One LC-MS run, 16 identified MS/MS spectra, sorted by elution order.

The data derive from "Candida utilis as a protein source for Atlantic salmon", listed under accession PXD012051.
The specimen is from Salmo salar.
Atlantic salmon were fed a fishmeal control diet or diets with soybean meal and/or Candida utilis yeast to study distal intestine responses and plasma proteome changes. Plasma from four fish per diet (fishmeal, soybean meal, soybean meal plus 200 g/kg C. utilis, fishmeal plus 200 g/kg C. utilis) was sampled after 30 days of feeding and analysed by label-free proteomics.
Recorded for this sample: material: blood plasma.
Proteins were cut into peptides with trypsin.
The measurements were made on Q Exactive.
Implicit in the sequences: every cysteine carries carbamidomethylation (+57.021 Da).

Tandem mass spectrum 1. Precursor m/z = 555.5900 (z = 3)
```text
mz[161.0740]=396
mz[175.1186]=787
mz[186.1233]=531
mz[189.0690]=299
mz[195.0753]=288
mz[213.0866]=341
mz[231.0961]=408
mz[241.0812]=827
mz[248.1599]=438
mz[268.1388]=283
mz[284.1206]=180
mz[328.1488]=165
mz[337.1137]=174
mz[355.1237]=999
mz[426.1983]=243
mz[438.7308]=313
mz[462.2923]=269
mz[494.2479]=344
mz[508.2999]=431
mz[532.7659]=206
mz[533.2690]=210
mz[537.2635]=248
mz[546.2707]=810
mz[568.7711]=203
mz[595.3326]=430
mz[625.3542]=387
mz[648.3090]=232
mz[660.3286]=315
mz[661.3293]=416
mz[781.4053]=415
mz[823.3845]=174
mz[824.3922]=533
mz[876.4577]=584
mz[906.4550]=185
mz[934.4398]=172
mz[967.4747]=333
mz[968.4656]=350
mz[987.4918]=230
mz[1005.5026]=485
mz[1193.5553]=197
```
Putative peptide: EENVGMEGGHYTLTK
Confidence: 99%
Competing matches: none
Molecular formula: C70H109N19O26S
Mass error: -1.8 ppm
From protein: C3/C5 convertase (LOC106602980, A0A1S3RH23)
Measured neutral mass: 1663.748 Da
Residues whose order the peaks leave open: E1-V4, G8-H10, T12-L13, T14-K15
Labelled peaks:
248.16 y2
462.29 y4
625.35 y5
876.46 y8
438.73 y8^2
1005.50 y9
568.77 y10^2
1193.56 y11
987.49 y9-18
494.25 y9-18^2
241.08 b2-18
355.12 b3-18
231.10 a2

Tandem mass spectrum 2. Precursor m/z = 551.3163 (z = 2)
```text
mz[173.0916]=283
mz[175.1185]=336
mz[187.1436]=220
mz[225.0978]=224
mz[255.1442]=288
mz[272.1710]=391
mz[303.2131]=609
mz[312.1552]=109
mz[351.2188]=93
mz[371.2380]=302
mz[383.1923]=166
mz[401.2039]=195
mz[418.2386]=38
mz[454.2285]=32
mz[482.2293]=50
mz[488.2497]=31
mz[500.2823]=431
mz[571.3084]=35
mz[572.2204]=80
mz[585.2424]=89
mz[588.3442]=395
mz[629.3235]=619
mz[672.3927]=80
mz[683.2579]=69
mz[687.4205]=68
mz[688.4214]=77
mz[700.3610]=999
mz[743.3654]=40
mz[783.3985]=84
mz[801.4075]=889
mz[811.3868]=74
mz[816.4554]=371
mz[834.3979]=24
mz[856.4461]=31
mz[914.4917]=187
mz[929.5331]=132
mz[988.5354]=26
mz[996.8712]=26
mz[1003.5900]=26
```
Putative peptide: ATLDIGIDKR
Confidence: 99%
Competing matches: none
Molecular formula: C47H84N14O16
Mass error: -0.8 ppm
From protein: Vascular cell adhesion protein 1 isoform X1 (LOC106598299, A0A1S3QXK6)
Measured neutral mass: 1100.618 Da
Residues whose order the peaks leave open: A1-T2
Labelled peaks:
175.12 y1
303.21 y2
418.24 y3
588.34 y5
351.22 y6^2
816.46 y7
929.53 y8
173.09 b2
401.20 b4
571.31 b6
383.19 b4-18

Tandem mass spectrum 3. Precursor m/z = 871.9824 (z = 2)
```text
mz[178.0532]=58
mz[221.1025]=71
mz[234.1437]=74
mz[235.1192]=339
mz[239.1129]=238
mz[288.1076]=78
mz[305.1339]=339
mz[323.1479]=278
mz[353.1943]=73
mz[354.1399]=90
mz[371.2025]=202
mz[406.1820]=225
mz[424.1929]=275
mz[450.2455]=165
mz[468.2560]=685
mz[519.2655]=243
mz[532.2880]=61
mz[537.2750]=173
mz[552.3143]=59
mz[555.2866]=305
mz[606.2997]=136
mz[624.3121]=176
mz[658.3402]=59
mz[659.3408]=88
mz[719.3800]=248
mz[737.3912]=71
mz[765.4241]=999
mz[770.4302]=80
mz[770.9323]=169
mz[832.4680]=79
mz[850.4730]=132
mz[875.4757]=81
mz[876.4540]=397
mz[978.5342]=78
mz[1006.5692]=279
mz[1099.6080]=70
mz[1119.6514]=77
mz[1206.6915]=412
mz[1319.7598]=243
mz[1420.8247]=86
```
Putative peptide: GQHTLSLIQPISPHSK
Confidence: 99%
Competing matches: none
Molecular formula: C77H127N23O23
Mass error: +1.6 ppm
From protein: Alpha-2-macroglobulin isoform X1 (LOC106612536, A0ABM3FAW8)
Measured neutral mass: 1741.950 Da
Residues whose order the peaks leave open: G1-H3, P10-I11, S15-K16
Labelled peaks:
234.14 y2
371.20 y3
468.26 y4
555.29 y5
765.42 y7
1006.57 y9
1119.65 y10
1206.69 y11
1319.76 y12
1420.82 y13
323.15 b3
424.19 b4
537.28 b5
624.31 b6
737.39 b7
850.47 b8
978.53 b9
353.19 y3-18
450.25 y4-18
875.48 y8-18
876.45 y8-17
770.43 y14-18^2
770.93 y14-17^2
305.13 b3-18
406.18 b4-18
519.27 b5-18
606.30 b6-18
719.38 b7-18
832.47 b8-18
221.10 int. HT-18
235.12 int. PH
239.11 int. HT
532.29 int. PISPH

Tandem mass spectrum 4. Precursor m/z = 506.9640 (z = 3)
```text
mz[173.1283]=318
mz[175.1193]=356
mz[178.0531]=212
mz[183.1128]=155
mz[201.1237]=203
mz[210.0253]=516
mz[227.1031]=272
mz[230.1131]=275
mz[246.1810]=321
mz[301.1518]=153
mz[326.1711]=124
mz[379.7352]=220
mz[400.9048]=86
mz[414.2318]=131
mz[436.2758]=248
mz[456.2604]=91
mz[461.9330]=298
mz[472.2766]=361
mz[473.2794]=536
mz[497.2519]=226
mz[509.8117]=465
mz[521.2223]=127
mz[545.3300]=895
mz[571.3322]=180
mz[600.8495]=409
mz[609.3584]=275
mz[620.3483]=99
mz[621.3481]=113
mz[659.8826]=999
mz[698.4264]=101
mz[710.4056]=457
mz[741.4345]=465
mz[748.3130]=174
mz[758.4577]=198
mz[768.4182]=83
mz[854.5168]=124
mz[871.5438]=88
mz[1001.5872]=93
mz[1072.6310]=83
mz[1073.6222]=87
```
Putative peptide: VTTQAFIGLSGLRR
Confidence: 99%
Competing matches: none
Molecular formula: C67H115N21O19
Mass error: +1.6 ppm
Measured neutral mass: 1517.870 Da
Residues whose order the peaks leave open: G8-R13
Labelled peaks:
175.12 y1
758.46 y7
379.74 y7^2
871.54 y8
436.28 y8^2
509.81 y9^2
545.33 y10^2
609.36 y11^2
659.88 y12^2
710.41 y13^2
201.12 b2
571.33 y5-17
741.43 y7-17
854.52 y8-17
1001.59 y9-17
1072.63 y10-17
600.85 y11-17^2
183.11 b2-18
173.13 a2
230.11 int. TQ
301.15 int. TQA

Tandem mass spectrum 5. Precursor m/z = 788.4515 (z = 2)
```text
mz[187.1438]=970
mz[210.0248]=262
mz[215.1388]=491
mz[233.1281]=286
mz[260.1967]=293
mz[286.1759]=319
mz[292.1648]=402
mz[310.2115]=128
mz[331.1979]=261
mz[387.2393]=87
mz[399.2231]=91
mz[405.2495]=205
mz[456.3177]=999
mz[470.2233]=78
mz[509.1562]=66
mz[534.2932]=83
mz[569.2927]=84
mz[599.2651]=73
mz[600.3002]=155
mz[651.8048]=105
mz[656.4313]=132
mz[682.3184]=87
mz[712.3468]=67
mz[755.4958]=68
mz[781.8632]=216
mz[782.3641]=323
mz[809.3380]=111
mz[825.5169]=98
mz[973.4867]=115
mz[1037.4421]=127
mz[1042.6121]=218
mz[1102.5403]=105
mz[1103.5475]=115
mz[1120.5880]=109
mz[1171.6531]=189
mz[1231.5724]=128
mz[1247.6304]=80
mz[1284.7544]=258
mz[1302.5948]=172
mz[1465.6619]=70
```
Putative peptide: YKLEGTEVTVPVIK
Confidence: 99%
Competing matches: none
Molecular formula: C73H122N16O22
Mass error: -2.2 ppm
From protein: Vitamin K-dependent protein C (proc, A0A1S3LUK3)
Measured neutral mass: 1574.888 Da
Residues whose order the peaks leave open: Y1-K2, G5-E7, T9-V10, P11-V12, I13-K14
Labelled peaks:
260.20 y2
456.32 y4
656.43 y6
755.50 y7
1042.61 y10
1171.65 y11
1284.75 y12
292.16 b2
405.25 b3
534.29 b4
1120.59 b10
387.24 b3-18
310.21 int. PVI

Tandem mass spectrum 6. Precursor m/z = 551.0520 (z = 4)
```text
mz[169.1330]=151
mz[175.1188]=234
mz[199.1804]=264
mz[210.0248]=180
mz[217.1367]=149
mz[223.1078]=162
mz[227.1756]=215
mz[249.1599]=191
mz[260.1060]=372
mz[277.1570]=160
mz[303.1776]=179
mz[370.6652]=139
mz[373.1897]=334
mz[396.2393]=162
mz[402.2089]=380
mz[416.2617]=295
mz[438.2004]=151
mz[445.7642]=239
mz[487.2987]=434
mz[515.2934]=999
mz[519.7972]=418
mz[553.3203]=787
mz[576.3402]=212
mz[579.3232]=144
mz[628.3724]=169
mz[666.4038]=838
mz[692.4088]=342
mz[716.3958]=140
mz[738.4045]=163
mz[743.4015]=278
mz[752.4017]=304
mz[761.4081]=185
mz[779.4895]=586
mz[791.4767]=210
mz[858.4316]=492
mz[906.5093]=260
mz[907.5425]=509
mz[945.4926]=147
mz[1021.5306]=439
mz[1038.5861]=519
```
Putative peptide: KKDSNNSYLIMQILHLQR
Confidence: 99%
Competing matches: none
Molecular formula: C96H161N29O28S
Mass error: +0.1 ppm
From protein: Leucine-rich repeat-containing protein DDB_G0290503 isoform X1 (LOC106569441, A0ABM3CUI0)
Measured neutral mass: 2200.179 Da
Residues whose order the peaks leave open: K1-L9
Labelled peaks:
175.12 y1
303.18 y2
416.26 y3
553.32 y4
666.40 y5
779.49 y6
907.54 y7
1038.59 y8
519.80 y8^2
576.34 y9^2
445.76 y7-17^2
373.19 int. IMQ
Likely co-fragmented peptide: RSASILDDVLRFEK (3+, m/z 550.31): b4 402.21, b5 515.29, y4 579.32, y5 692.41, b7 743.40, y6 791.48, b8 858.43, y7 906.51, y8 1021.53

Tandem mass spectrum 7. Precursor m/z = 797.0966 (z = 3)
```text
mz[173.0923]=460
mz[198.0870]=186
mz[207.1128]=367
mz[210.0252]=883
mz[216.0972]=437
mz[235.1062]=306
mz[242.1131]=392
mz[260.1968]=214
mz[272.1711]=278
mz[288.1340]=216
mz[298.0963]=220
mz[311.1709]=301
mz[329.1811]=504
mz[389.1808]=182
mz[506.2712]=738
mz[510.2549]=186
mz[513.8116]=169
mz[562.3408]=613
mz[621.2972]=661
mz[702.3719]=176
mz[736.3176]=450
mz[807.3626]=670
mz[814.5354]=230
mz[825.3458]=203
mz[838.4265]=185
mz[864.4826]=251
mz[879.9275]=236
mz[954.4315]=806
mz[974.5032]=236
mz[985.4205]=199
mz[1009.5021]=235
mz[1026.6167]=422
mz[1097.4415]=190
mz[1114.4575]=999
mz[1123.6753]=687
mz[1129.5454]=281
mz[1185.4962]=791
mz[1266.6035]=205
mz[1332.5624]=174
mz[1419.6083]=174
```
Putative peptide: NTLICHVSGFHPPDISIQLLK
Confidence: 90%
Competing matches: none
Molecular formula: C108H173N29O30S
Mass error: +2.3 ppm
Measured neutral mass: 2388.268 Da
Residues whose order the peaks leave open: N1-T2, C5-V7, S8-F10, P13-D14, I15-L19, L20-K21
Labelled peaks:
260.20 y2
814.54 y7
1026.62 y9
513.81 y9^2
1123.68 y10
562.34 y10^2
974.50 y17^2
216.10 b2
329.18 b3
838.43 b7
1129.55 b10
1266.60 b11
198.09 b2-18
311.17 b3-18
510.25 int. PPDIS

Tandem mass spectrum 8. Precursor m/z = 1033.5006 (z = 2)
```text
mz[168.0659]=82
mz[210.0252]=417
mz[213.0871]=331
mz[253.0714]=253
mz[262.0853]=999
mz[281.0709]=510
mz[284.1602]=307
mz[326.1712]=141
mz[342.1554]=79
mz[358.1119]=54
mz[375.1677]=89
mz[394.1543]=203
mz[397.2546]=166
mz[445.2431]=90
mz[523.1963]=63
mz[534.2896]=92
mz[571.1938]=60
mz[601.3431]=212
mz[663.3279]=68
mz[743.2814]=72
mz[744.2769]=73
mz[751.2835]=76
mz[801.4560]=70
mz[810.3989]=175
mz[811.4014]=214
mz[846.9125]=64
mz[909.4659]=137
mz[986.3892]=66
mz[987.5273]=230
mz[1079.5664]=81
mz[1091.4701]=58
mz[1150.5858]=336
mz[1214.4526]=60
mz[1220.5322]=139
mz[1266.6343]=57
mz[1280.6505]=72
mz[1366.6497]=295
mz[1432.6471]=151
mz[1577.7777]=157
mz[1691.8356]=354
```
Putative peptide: TCIPDLSEYGETVGFHIK
Confidence: 90%
Competing matches: none
Molecular formula: C92H140N22O30S
Mass error: +1.9 ppm
From protein: Properdin-like (LOC106572045, A0A1S3MDI6)
Measured neutral mass: 2064.987 Da
Residues whose order the peaks leave open: T1-C2, P4-L6, S7-E8, G10-E11, T12-V13, G14-F15, H16-K18
Labelled peaks:
397.25 y3
601.34 y5
801.46 y7
987.53 y9
1150.59 y10
1366.65 y12
1691.84 y15
262.09 b2
375.17 b3
213.09 int. PD
326.17 int. IPD
342.16 int. GFH

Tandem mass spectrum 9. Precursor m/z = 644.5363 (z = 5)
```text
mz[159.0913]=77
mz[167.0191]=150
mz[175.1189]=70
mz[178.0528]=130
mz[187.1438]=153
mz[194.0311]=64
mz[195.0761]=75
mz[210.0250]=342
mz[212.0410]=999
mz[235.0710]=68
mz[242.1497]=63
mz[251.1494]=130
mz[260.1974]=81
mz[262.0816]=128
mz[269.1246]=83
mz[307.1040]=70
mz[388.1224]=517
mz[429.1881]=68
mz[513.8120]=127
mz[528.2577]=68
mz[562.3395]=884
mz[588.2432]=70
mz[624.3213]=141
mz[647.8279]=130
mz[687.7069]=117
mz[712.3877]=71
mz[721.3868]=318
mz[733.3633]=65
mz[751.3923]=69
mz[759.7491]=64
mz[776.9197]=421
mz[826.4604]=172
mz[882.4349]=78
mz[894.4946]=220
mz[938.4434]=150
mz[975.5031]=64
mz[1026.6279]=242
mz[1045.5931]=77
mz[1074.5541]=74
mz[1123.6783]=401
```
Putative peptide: NPGNFGDKNTLICHVSGFHPPDISIQLLK
Confidence: 90%
Competing matches: none
Molecular formula: C144H224N40O42S
Mass error: +3.4 ppm
Measured neutral mass: 3217.645 Da
Residues whose order the peaks leave open: N1-G3, N4-L11, I12-C13, H14-H19, P21-Q26, L28-K29
Labelled peaks:
260.20 y2
187.14 y3^2
1026.63 y9
513.81 y9^2
1123.68 y10
562.34 y10^2
894.49 y16^2
687.71 y18^3
269.12 b3
195.08 b2-17
429.19 int. SGFH
588.24 int. PGNFGD

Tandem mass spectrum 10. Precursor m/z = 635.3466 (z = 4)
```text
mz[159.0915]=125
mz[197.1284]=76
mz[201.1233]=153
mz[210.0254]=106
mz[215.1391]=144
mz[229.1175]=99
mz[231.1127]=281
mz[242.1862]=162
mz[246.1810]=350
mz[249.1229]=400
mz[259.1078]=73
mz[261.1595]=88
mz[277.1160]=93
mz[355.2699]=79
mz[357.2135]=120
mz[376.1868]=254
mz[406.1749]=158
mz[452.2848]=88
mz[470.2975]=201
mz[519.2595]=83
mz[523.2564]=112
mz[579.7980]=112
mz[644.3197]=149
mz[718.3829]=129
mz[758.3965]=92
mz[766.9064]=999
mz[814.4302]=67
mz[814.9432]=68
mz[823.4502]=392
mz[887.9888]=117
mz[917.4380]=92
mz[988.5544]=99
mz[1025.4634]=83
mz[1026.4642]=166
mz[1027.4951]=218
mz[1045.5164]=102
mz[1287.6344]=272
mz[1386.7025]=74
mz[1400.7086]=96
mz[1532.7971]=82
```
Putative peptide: EFFIDLKLPYSAVRNEQLEVK
Confidence: 90%
Competing matches: none
Molecular formula: C118H184N28O34
Mass error: +1.7 ppm
Measured neutral mass: 2537.357 Da
Residues whose order the peaks leave open: E1-F2, F3-K7, Y10-E19, V20-K21
Labelled peaks:
246.18 y2
718.38 y12^2
1532.80 y13
766.91 y13^2
823.45 y14^2
277.12 b2
357.21 y3-18
470.30 y4-18
758.40 y13-17^2
814.43 y14-18^2
814.94 y14-17^2
259.11 b2-18
406.17 b3-18
519.26 b4-18
988.55 b8-18
249.12 a2
201.12 int. ID-28
229.12 int. ID
242.19 int. LK
261.16 int. FI
355.27 int. LKL
376.19 int. FID
523.26 int. FFID

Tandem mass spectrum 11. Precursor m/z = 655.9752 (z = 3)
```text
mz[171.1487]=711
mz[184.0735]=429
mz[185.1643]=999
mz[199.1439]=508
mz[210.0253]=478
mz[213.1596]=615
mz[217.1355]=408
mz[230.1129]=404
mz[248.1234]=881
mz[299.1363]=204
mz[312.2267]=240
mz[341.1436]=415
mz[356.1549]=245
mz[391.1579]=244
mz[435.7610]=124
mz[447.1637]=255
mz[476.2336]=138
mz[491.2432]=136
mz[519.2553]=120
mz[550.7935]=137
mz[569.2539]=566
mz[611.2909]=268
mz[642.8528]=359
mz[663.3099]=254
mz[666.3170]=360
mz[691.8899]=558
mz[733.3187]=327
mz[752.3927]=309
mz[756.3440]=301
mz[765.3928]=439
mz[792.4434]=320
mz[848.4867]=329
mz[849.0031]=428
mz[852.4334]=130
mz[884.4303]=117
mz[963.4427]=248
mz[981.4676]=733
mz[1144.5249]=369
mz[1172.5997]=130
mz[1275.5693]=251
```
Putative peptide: KFQDFVSEYMLIGCTQ
Confidence: 99%
Competing matches: none
Molecular formula: C88H132N20O27S2
Mass error: +1.3 ppm
From protein: Complement C4 (LOC106573398, A0ABM3EVL7)
Measured neutral mass: 1964.904 Da
Residues whose order the peaks leave open: K1-D4, S7-E8, L11-C14, T15-Q16
Labelled peaks:
248.12 y2
519.26 b4
666.32 b5
765.39 b6
981.47 b8
1144.52 b9
1275.57 b10
230.11 y2-18
447.16 y4-18
391.16 int. FQD

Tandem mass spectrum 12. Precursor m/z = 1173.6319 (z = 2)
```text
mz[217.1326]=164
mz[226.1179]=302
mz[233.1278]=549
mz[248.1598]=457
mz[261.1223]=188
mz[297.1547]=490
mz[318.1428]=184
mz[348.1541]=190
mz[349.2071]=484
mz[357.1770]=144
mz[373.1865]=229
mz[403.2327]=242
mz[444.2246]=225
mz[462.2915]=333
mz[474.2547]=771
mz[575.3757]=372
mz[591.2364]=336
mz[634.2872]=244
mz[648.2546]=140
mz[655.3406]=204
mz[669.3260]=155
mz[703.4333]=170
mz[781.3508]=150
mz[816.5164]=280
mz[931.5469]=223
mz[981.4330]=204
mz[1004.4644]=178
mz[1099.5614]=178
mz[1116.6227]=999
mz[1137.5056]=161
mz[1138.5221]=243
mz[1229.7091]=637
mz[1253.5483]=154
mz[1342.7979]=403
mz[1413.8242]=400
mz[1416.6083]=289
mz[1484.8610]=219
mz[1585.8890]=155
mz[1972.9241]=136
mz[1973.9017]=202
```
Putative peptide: LGPYSQDTAALLGQDLQLLTTK
Confidence: 99%
Competing matches: none
Molecular formula: C104H172N26O35
Mass error: +0.6 ppm
From protein: Apolipoprotein Eb (LOC106605689, A0A1S3RXT3)
Measured neutral mass: 2345.249 Da
Residues whose order the peaks leave open: L1-T8, G13-Q14, T21-K22
Labelled peaks:
248.16 y2
349.21 y3
462.29 y4
575.38 y5
703.43 y6
816.52 y7
931.55 y8
1116.62 y10
1229.71 y11
1342.80 y12
1413.82 y13
1484.86 y14
1004.46 b10
233.13 int. PY-28
261.12 int. PY
318.14 int. GPY
348.15 int. PYS
357.18 int. QDL
591.24 int. PYSQD
Likely co-fragmented peptide: FPQPAQFIYDGVAEFCPETK (2+, m/z 1172.56): b3 373.19, y4 474.25, y5 634.29, y6 781.35, y8 981.43

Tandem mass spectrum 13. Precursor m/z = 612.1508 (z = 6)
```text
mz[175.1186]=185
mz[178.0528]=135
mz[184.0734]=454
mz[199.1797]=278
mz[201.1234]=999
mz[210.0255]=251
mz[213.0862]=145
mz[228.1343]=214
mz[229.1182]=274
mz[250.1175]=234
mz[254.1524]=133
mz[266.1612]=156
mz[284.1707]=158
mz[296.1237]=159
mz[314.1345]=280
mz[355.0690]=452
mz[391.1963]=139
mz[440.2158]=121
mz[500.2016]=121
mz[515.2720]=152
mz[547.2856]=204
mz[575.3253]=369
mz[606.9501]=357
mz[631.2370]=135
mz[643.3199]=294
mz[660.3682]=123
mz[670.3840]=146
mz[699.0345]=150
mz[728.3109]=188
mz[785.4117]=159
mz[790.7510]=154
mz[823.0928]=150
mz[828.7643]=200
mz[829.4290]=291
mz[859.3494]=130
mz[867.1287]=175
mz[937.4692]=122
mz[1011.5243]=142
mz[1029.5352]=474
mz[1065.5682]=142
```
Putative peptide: DLDPDTAMVLINYIFFRGKWDKPFDATLTHK
Confidence: 90%
Competing matches: none
Molecular formula: C171H255N41O47S
Mass error: +1.8 ppm
From protein: Alpha-1-antitrypsin homolog (LOC106608112, A0A1S3SAE4)
Measured neutral mass: 3666.861 Da
Residues whose order the peaks leave open: D1-L2, D3-A7, V9-I11, Y13-K22, P23-F24, A26-T29, H30-K31
Labelled peaks:
284.17 y2
670.38 y6
785.41 y7
1029.54 y9
515.27 y9^2
790.75 y19^3
828.76 y20^3
229.12 b2
728.31 b7
859.35 b8
266.16 y2-18
1011.52 y9-18
201.12 a2
296.12 int. PDT-18
314.13 int. PDT
391.20 int. INY

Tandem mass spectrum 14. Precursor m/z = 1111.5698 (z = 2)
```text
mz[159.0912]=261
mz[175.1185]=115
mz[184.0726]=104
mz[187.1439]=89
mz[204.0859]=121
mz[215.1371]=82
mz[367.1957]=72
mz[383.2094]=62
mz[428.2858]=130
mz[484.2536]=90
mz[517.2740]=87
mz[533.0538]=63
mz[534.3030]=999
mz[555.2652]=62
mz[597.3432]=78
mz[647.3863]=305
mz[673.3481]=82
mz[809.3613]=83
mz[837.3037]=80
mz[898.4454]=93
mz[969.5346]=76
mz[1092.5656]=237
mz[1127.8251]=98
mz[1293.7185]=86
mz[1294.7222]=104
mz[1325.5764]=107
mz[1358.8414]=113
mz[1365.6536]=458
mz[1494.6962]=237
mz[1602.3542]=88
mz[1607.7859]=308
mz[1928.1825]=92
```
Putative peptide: TLWTILEGTDQMWLPVYR
Confidence: 90%
Competing matches: none
Molecular formula: C104H156N24O28S
Mass error: +0.4 ppm
From protein: Phosphoglycerate mutase (LOC100194645, B5DGU0)
Measured neutral mass: 2221.125 Da
Residues whose order the peaks leave open: T1-L2, W3-I5, G8-D10, Q11-W13, P15-Y17
Labelled peaks:
175.12 y1
534.30 y4
647.39 y5
1092.57 y8
1365.65 y11
1494.70 y12
1607.79 y13
215.14 b2
517.27 y4-17
383.21 b3-18
484.25 b4-18
597.34 b5-18
187.14 a2
159.09 Imm-W

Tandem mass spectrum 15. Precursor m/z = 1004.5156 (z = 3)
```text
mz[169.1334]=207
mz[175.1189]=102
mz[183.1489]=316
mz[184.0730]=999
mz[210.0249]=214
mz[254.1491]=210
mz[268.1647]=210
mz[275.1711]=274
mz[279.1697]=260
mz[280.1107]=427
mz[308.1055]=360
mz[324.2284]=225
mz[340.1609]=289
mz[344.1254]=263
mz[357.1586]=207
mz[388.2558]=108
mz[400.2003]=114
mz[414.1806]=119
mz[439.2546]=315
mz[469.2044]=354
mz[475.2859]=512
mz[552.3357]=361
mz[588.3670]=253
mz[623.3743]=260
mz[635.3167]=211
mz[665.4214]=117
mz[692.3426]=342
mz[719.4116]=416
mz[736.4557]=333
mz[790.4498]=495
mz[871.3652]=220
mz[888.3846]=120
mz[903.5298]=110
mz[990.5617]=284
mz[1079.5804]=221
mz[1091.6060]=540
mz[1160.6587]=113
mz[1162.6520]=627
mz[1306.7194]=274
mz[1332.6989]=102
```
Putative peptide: LPIIDIAPMDVGAPNQEFGIEVGPVCFL
Confidence: 90%
Competing matches: none
Molecular formula: C138H215N31O40S2
Mass error: +2.2 ppm
Measured neutral mass: 3010.525 Da
Residues whose order the peaks leave open: L1-I3, I4-D5, P8-D10, V11-A13, P14-V22, P24-C26, F27-L28
Labelled peaks:
279.17 y2
635.32 y5
692.34 y6
324.23 b3
552.34 b5
665.42 b6
736.46 b7
1079.58 b10
1306.72 b13
183.15 a2
254.15 int. VGP
340.16 int. PNQ
344.13 int. PMD
357.16 int. PVC
414.18 int. GPVC
439.25 int. PIID
469.20 int. PNQE
623.37 int. PIIDIA

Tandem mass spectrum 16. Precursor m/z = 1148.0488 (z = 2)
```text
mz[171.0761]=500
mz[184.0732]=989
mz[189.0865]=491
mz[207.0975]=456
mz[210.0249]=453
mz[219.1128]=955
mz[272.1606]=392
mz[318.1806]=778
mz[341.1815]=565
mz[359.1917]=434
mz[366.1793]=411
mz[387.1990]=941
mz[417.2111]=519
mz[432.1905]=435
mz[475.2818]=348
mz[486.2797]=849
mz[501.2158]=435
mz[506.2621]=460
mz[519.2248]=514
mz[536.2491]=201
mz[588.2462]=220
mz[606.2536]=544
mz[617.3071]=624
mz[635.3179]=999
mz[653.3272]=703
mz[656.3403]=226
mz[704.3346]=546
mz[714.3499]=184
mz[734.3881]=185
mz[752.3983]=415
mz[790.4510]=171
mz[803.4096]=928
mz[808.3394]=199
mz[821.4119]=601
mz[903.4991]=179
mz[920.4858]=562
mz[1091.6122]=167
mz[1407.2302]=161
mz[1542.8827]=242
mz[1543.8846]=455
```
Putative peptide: FAVSTFVSVLTEMASSCTGLST
Confidence: 90%
Competing matches: none
Molecular formula: C99H159N23O35S2
Mass error: +0.9 ppm
From protein: Protein LEG1 homolog (LOC106607754, A0A1S3S853)
Measured neutral mass: 2294.083 Da
Residues whose order the peaks leave open: F1-A2, S4-T5, S8-L20, S21-T22
Labelled peaks:
207.10 y2
219.11 b2
318.18 b3
506.26 b5
653.33 b6
752.40 b7
189.09 y2-18
359.19 y4-18
387.20 b4-18
635.32 b6-18
734.39 b7-18
821.41 b8-18
920.49 b9-18
272.16 int. TGL
432.19 int. CTGL